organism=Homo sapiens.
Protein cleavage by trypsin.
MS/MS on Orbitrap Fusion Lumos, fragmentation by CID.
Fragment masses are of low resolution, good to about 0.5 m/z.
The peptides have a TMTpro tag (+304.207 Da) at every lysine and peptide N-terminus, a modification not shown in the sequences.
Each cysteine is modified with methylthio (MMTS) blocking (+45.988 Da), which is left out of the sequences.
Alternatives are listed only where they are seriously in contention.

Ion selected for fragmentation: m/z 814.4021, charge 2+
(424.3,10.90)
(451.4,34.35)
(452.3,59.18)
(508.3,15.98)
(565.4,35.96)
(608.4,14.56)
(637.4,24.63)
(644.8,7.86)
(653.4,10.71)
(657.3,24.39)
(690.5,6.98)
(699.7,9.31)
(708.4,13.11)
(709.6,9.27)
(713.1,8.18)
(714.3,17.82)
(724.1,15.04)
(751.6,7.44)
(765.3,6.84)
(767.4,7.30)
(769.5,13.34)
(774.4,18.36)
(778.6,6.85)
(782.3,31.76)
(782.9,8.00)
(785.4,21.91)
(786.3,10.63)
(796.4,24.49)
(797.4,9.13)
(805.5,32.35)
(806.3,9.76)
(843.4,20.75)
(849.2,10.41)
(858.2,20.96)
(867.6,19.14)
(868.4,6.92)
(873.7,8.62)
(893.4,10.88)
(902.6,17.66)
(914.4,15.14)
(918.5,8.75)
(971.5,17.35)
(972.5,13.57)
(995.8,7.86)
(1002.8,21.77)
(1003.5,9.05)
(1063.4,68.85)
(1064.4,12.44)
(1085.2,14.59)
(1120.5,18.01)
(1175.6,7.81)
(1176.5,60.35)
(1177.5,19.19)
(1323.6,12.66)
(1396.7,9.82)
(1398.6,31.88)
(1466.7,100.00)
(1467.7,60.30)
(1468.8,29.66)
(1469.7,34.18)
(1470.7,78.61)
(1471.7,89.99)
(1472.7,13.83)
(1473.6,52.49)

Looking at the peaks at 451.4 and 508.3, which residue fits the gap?
The distance between the peaks is 56.9, which fits the residue mass of glycine (G), 57.0.

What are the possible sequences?
FICEQCGK
Confidence: secure, 99%

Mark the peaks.
424.3 -> a1+, 451.4 -> y1+, 452.3 -> b1+, 508.3 -> y2+, 565.4 -> b2+, 657.3 -> y3+, 714.3 -> b3+, 767.4 -> y4-H2O+, 785.4 -> y4+, 786.3 -> y4+ isotope, 805.5 -> prec-H2O++, 843.4 -> b4+, 914.4 -> y5+, 971.5 -> b5+, 972.5 -> b5+ isotope, 1063.4 -> y6+, 1064.4 -> y6+ isotope, 1120.5 -> b6+, 1176.5 -> y7+, 1177.5 -> b7+

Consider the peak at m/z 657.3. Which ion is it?
m/z 657.3, ion y3+, the last 3 residues (CGK), charge 1+.

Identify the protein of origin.
Protein sprouty homolog 1 (SPRY1, O43609), residues 179 to 186.